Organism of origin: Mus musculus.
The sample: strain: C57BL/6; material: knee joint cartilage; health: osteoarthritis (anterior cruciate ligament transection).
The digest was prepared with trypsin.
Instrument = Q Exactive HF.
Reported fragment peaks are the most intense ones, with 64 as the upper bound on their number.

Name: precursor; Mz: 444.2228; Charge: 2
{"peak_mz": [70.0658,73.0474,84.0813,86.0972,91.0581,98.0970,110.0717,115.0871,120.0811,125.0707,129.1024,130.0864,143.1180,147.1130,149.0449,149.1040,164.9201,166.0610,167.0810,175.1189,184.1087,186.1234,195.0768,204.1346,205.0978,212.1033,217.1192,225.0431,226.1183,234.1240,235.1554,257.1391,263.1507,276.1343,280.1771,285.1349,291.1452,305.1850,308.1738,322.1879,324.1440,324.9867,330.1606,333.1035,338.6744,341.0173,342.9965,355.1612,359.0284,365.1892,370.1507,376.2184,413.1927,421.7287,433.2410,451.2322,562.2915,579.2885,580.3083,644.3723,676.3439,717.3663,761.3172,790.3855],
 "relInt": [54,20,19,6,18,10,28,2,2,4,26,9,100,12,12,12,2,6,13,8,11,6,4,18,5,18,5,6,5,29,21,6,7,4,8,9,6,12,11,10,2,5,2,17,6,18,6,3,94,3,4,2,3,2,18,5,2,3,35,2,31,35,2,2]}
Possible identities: {"PNPQEFR": 0.90}
Elemental formula: C39H58N12O12
Matched intensity: 19%
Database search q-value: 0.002
Neutral mass: 886.431 Da
Order not fixed by the main ion series: none
Explained peaks: 175.1189 = y1 +R; 322.1879 = y2 +F; 451.2322 = y3 +E; 579.2885 = y4 +Q; 676.3439 = y5 +P; 338.6744 = y5(2+); 790.3855 = y6 +N; 212.1033 = b2 +PN; 330.1606 = y5-NH3(2+); 195.0768 = b2-NH3; 291.1452 = b3-H2O; 184.1087 = a2; 70.0658 = imm. P; 120.0811 = imm. F